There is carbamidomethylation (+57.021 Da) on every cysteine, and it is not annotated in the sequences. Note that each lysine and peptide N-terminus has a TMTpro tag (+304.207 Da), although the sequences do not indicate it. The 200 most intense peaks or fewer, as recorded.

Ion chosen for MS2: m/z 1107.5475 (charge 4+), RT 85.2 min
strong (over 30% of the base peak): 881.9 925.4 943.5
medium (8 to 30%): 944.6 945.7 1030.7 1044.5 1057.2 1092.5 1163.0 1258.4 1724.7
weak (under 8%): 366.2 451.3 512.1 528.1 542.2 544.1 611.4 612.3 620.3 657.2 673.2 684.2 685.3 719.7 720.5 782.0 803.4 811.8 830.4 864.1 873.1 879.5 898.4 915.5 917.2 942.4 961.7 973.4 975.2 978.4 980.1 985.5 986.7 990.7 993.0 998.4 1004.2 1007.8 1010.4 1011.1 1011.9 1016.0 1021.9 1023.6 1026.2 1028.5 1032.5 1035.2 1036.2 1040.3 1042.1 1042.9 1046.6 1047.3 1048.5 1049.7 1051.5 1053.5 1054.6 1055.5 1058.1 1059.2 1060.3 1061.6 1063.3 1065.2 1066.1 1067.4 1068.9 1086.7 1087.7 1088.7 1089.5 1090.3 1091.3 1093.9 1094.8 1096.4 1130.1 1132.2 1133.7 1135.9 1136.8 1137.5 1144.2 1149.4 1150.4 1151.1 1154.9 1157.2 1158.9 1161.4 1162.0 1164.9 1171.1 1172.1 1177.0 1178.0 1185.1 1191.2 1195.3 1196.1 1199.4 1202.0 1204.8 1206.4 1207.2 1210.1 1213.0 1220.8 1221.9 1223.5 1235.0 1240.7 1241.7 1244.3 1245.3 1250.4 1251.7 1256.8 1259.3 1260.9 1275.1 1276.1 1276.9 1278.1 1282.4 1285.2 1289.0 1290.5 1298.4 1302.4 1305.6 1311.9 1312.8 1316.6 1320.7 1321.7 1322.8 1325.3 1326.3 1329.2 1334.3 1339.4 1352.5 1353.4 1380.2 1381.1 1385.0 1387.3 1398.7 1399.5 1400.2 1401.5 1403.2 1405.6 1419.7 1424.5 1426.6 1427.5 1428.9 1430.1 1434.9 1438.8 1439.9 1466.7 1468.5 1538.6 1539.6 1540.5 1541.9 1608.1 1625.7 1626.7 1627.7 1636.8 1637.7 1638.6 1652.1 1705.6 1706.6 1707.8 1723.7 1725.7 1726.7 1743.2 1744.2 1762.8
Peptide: APM(ox)PLLPS(ph)PPPPEPESSEDPISPPEPQDLSSSICK, probability 75%
Neutral mass: 4426.161 Da
Ions assigned:
mz,ion
451.3,y(1)
611.4,y(2)
612.3,y(2) 13C
620.3,b(3)
830.4,b(5)
881.9,y(13) 2+
925.4,b(6)-H2O or y(14) 2+
943.5,b(6)
944.6,b(6) 13C
985.5,y(6)
1438.8,y(10)
1439.9,y(10) 13C
1724.7,b(13)
1725.7,b(13) 13C

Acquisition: The specimen is from Mus musculus. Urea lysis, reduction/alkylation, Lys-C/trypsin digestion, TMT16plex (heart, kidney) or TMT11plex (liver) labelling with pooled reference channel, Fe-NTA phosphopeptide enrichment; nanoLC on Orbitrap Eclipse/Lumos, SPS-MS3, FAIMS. Recorded for this sample: strain: Collaborative Cross strains (mixed in multiplex); material: kidney; treatment: fasted 6 hours; extract: Fe-NTA phosphopeptide enrichment; multiplexed samples: male and female mice of 58 Collaborative Cross strains plus pooled reference. The protease here was Lys-C. Fragment ions were generated by CID. MS2 resolution: low (0.5 m/z tolerance).